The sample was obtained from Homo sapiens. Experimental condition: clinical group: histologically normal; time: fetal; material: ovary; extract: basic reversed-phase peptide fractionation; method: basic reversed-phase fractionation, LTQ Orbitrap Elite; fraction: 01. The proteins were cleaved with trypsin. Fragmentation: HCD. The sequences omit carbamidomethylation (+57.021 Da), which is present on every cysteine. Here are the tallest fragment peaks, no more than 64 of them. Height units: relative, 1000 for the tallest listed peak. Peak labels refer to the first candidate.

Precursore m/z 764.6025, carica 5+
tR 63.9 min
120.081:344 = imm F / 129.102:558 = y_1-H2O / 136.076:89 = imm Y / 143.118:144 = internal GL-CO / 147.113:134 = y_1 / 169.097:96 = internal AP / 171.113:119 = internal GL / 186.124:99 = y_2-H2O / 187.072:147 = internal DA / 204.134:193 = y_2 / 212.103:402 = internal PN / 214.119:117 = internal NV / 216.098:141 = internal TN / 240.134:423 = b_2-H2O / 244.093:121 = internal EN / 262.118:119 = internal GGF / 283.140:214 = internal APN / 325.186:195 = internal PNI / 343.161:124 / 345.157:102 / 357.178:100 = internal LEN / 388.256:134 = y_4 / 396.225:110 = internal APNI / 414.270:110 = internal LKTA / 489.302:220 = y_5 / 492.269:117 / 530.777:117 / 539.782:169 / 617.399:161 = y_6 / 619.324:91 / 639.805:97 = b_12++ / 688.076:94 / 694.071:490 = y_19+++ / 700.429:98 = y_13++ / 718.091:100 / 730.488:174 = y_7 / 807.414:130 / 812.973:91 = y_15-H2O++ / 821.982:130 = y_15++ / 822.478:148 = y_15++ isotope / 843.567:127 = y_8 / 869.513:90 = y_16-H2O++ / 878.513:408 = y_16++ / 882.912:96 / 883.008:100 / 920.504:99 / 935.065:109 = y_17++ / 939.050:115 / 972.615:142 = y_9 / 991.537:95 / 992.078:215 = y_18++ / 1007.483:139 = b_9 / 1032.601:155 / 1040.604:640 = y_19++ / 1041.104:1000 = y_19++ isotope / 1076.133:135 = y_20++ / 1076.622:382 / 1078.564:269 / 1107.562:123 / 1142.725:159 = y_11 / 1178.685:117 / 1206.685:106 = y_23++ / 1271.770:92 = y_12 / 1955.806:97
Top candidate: EKYGKDATNVGDEGGFAPNILENKEGLELLKTAIGK
Assignment confidence: 99%
Modified residues: none
Formula: C168H272N44O57
Monoisotopic mass: 3817.9738 Da
Explained intensity: 77%
Cleavages seen: 20 of 35
Protein's organism: Homo sapiens
Observed mass: 3817.976 Da
Residues the ladder does not order: E1-N9, V10-D12, G14-F16, E22-N23, G26-L27, A33-I34